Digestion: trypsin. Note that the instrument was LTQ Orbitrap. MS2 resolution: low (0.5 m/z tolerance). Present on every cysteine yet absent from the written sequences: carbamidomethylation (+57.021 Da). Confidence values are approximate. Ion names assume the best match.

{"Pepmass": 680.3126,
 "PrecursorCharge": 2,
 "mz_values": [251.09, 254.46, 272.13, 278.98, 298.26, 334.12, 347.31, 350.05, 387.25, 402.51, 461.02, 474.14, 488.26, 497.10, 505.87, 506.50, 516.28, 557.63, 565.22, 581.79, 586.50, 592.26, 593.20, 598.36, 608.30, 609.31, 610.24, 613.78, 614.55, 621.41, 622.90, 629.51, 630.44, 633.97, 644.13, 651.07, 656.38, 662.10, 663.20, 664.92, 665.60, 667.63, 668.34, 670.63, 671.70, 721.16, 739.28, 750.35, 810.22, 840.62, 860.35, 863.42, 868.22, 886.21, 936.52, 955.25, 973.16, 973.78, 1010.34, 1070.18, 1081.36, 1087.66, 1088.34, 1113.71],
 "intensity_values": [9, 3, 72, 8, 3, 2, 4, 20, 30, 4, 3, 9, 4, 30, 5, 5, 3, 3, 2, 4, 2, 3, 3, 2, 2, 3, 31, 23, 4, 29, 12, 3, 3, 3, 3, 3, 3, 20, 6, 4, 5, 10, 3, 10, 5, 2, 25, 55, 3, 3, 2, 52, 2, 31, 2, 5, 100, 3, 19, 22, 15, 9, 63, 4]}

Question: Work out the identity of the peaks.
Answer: a2 251.09, y2 272.13, b2 278.98, b3 350.05, y3 387.25, y4 474.14, b4 497.10, y8^2 505.87, b5-H2O 592.26, b5 610.24, y10-H2O^2 613.78, y5 621.41, y10^2 622.90, b6-H2O 721.16, b6 739.28, y6 750.35, y7 863.42, b7-H2O 868.22, b7 886.21, b8-H2O 955.25, b8 973.16, y8 1010.34, b9-H2O 1070.18, y9 1081.36, b9 1088.34

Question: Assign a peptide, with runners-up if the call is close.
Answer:
#1 DYAFIEFSDPR	very high, 99%

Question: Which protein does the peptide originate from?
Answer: Uncharacterized protein (OSJNBa0013D02.8, Q8GZZ4), residues 136 to 146 (shared; other genes: 2).

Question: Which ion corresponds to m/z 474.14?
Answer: You are looking at y4 at m/z 474.14, which corresponds to the last 4 residues (SDPR), charge 1+.

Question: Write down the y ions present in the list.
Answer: y2, y3, y4, y5, y6, y7, y8, y9 and y10.